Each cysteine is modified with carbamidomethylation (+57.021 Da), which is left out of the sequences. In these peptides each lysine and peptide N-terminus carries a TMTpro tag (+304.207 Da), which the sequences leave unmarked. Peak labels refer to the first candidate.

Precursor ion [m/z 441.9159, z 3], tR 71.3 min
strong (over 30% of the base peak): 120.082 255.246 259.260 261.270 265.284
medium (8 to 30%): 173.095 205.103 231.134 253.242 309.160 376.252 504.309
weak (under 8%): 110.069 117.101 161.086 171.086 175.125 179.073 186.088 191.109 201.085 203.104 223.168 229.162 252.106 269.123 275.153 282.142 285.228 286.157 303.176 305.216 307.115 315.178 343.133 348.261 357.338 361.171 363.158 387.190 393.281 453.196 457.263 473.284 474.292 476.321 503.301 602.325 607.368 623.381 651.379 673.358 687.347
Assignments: y2 +QR 303.176; y4 +AV 473.284; y5 +E 602.325; y6 +A 673.358; b1 +A 376.252; b2 +Q 504.309; b3 +F 651.379; a1 348.261; a2 476.321; a3 623.381; imm F 120.082; whole tag 305.216
Candidates:
#1 AQFAEAVQR [firm]
Modifications: only the fixed ones | Chemical formula: C52[13C]7H95N15[15N]2O17 | Calculated mass: 1322.7267 Da | Backbone bonds with an ion: 6 of 8 | Protein: E3 UFM1-protein ligase 1 (Ufl1, A0A8C2LM00) | Protein positions: 18-26 | Protein's organism: Cricetulus griseus | Observed mass: 1322.726 Da | Order taken from the database: A6-V7, Q8-R9

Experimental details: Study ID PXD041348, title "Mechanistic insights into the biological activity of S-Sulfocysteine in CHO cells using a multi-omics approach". Species sampled: Cricetulus griseus. Conditions of this sample: run type: fraction series; strain: CHO-K1 GS; material: cells; extract: tryptic peptides, high pH reversed-phase fraction; fraction: fraction 2. Digestion: trypsin. Note that the instrument was timsTOF Pro.